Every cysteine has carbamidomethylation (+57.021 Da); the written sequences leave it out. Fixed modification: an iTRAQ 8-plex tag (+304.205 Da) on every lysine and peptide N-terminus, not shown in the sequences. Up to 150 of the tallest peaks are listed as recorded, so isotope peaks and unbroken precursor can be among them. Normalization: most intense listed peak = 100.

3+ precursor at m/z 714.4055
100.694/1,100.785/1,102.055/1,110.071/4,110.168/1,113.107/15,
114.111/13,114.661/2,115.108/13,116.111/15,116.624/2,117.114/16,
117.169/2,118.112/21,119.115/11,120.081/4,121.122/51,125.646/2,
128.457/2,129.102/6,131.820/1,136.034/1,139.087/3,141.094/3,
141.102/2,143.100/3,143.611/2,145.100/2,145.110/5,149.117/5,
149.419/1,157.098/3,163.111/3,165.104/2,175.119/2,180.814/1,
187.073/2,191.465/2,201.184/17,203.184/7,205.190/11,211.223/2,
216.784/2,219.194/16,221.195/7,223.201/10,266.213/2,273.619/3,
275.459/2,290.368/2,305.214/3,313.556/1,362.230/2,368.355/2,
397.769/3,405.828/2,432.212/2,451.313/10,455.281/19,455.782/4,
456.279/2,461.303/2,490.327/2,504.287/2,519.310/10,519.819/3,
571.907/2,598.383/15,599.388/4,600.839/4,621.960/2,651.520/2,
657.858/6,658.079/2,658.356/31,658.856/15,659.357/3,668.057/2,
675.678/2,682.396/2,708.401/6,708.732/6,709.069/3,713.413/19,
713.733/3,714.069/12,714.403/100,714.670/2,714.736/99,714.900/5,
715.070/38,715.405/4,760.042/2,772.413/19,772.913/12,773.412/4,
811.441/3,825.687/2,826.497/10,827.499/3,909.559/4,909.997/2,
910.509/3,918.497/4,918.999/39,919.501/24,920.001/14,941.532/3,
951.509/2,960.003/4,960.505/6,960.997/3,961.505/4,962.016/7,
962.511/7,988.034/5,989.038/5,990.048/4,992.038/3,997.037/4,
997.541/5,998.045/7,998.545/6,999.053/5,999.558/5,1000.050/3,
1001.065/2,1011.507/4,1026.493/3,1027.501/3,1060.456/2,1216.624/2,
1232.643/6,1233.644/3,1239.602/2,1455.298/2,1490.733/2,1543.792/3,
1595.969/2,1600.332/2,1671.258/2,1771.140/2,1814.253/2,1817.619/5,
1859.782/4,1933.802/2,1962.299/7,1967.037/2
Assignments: reporter (113.107); reporter (114.111); reporter (115.108); reporter (116.111); reporter (117.114); reporter (118.112); reporter (119.115); reporter (121.122); tag ion (305.214); b1+ (362.230); b2++ (397.769); y1+ (451.313); b3++ (455.281); b3++ isotope (455.782); b3++ 2nd isotope (456.279); b4++ (519.310); b4++ isotope (519.819); y2+ (598.383); y2+ isotope (599.388); b5++ (600.839); b6++ (658.356); b6++ isotope (658.856); b6++ 2nd isotope (659.357); p-H2O+++ (708.401); p-H2O+++ isotope (708.732); p-H2O+++ 2nd isotope (709.069); p+++ (714.403); p+++ isotope (714.736); p+++ 2nd isotope (715.070); p+++ 3rd isotope (715.405); b8++ (772.413); b8++ isotope (772.913); b8++ 2nd isotope (773.412); y4+ (826.497); y4+ isotope (827.499); b3+ (909.559); y5+ (941.532); y7+ (1232.643); y7+ isotope (1233.644); b8+ (1543.792)
Putative peptide: GKDQYDLDFK
How sure: firm
Modifications: only the fixed ones
Precursor error: +0.7 ppm
Share of listed intensity explained: 57%
Backbone bonds with an ion: 8 of 9
Order taken from the database: L7-D8

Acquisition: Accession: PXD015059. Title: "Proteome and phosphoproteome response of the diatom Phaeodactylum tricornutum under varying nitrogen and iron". Taxon: Phaeodactylum tricornutum. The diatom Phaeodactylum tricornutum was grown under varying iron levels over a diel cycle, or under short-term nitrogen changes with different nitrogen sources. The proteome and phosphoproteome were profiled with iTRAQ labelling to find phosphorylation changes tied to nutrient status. Sample details: material: cells; fraction: fraction 2. Tandem mass spectra were obtained on LTQ Orbitrap Velos.